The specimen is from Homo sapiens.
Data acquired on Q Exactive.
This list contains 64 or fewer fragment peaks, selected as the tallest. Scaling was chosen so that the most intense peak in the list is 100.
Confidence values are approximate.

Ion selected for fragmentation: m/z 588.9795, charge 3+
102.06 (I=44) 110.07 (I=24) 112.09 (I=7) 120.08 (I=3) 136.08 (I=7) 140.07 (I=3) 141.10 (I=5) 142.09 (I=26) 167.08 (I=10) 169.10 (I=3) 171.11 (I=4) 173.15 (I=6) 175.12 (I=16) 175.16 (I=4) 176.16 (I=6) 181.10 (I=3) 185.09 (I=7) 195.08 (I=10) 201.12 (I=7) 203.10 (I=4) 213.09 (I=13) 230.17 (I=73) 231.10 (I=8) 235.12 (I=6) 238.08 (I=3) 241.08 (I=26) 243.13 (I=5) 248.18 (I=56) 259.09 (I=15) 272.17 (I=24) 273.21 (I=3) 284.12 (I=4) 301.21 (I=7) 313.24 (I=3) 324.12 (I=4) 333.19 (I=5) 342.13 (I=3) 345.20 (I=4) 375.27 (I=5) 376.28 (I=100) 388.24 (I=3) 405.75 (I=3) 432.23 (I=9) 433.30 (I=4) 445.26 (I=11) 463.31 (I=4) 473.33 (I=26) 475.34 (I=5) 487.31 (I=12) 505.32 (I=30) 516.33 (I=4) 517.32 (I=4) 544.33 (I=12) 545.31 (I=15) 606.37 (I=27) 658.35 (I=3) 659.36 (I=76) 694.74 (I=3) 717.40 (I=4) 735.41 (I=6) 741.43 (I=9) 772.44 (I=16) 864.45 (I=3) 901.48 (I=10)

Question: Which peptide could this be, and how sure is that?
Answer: [TMT6plex]-ASGVDIEEETEK[TMT6plex] [0.99]

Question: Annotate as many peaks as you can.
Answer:
376.28,y1
505.32,y2
606.37,y3
735.41,y4
864.45,y5
301.21,b1
388.24,b2
445.26,b3
544.33,b4
659.36,b5
772.44,b6
901.48,b7
487.31,y2-H2O
717.40,y4-H2O
273.21,a1
516.33,a4
102.06,Imm-E
230.17,cleaved tag

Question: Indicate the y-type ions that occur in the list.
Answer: y1, y2, y3, y4 and y5.